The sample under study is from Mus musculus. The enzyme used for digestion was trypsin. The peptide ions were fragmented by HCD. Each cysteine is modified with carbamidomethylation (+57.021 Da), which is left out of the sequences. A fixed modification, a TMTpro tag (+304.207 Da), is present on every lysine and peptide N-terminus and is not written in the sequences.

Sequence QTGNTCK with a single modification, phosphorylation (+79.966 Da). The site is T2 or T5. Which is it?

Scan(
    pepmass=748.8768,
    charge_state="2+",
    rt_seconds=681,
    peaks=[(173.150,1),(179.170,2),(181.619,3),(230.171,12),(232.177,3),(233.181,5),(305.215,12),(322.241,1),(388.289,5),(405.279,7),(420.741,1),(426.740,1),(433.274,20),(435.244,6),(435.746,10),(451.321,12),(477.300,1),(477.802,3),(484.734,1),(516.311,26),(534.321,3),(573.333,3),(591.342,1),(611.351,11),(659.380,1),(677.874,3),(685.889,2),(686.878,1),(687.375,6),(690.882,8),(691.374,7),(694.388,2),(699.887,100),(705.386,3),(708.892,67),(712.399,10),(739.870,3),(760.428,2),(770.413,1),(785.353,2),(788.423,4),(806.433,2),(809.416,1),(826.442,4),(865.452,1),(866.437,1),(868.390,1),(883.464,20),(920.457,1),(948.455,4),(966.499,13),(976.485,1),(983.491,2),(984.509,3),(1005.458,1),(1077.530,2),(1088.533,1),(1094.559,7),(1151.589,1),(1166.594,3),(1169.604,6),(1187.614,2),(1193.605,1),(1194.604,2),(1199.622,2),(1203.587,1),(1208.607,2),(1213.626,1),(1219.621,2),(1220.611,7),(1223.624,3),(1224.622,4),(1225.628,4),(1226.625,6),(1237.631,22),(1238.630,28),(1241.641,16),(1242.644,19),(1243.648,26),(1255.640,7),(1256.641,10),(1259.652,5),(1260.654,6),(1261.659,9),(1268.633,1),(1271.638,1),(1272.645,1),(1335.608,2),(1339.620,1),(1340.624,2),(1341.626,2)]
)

y3 at 712.399, y4 at 826.442 and y5 at 883.464 can be explained by T2 but not by T5. Assigned site T2: QT[+79.9663]GNTCK.

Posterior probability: 99%
Fragment annotation: 699.887: prec-H3PO4 2+ | 516.311: b2-H3PO4 | 883.464: y5 | 433.274: b1 | 966.499: y6-H3PO4 | 305.215: tag ion | 451.321: y1 | 611.351: y2 | 712.399: y3 | 405.279: a1 | 687.375: b4-H3PO4 | 826.442: y4 | 948.455: b6-H3PO4 | 788.423: b5-H3PO4 | 573.333: b3-H3PO4 | 739.870: prec-H2O 2+ | 785.353: b4 | 694.388: y3-H2O | 865.452: y5-H2O | 866.437: y5-NH3 | 868.390: b5-H2O | 809.416: y4-NH3